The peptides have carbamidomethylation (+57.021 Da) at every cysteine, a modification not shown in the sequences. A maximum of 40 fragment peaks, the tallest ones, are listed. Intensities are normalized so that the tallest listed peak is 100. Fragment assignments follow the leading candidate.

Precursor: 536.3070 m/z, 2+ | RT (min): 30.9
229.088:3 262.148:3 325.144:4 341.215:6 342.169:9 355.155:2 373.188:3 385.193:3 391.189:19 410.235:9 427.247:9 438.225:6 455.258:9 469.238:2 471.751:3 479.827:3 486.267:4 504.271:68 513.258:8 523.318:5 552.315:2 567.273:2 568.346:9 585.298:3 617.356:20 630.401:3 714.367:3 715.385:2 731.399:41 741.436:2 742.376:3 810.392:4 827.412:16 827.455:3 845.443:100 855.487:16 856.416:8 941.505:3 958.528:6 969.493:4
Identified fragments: 262.148 = y2 | 391.189 = y3 | 504.271 = y4 | 617.356 = y5 | 731.399 = y6 | 845.443 = y7 | 958.528 = y8 | 341.215 = b3 | 455.258 = b4 | 568.346 = b5 | 486.267 = y4-18 | 714.367 = y6-17 | 941.505 = y8-17 | 438.225 = b4-17
Potential peptides:
1. LINNIIESR | near certain
Modified residues: none | Molecular formula: C46H82N14O15 | Theoretical neutral mass: 1070.6084 Da | Mass error: -8.4 ppm | Intensity explained: 69% | Bond coverage: 7 of 8 | Observed mass: 1070.599 Da | Stretches of unproven order: S8-R9

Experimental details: Digest: trypsin.